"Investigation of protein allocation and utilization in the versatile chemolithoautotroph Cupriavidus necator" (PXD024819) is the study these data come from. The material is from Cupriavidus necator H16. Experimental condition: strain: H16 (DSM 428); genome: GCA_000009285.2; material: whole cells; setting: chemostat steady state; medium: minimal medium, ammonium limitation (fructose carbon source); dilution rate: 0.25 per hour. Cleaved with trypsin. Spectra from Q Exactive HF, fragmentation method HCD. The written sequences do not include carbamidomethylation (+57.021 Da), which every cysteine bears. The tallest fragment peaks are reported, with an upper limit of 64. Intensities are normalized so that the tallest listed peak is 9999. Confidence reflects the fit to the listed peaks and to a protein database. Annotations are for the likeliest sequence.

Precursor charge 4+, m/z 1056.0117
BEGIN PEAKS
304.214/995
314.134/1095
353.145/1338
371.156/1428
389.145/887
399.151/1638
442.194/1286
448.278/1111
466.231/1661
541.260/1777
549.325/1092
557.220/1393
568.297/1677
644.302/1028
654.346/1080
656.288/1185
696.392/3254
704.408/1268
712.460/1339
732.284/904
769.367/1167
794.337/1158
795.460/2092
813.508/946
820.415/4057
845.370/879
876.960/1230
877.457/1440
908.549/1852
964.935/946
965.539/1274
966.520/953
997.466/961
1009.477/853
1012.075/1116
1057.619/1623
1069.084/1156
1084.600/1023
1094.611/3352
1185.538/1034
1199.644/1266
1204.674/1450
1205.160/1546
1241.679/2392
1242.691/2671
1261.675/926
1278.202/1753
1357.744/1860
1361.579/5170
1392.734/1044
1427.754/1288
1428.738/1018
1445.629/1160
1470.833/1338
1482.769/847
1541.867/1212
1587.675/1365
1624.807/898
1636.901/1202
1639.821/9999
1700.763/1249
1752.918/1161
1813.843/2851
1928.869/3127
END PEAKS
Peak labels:
m/z 448.278: y4
m/z 549.325: y5
m/z 696.392: y6
m/z 795.460: y7
m/z 908.549: y8
m/z 1094.611: y10
m/z 1241.679: y11
m/z 1427.754: y13
m/z 1639.821: y15
m/z 820.415: y15++
m/z 1752.918: y16
m/z 876.960: y16++
m/z 371.156: b4
m/z 1361.579: b11
m/z 1587.675: b13
m/z 794.337: b13++
m/z 1700.763: b14
m/z 1813.843: b15
m/z 1928.869: b16
m/z 964.935: b16++
m/z 1185.538: b21++
m/z 353.145: b4-H2O
m/z 466.231: b5-H2O
m/z 314.134: int(PDT)
m/z 399.151: int(PDGE)
m/z 442.194: int(PDTGA)
m/z 541.260: int(PDTGAV)
m/z 568.297: int(PEIID)
m/z 877.457: y16++ M+1
m/z 1242.691: y11 M+1
First choice: DGPTIWEDHFYPEIIDPDTGAVLPDGEFGELVFTSLTK
How sure: 0.90
Also possible: -
Mods: none | Molecular formula: C195H282N42O63 | Calculated mass: 4220.0154 Da | Precursor error: +0.5 ppm | Intensity explained: 62% | Cleavages seen: 17 of 37 | Taxon: Cupriavidus necator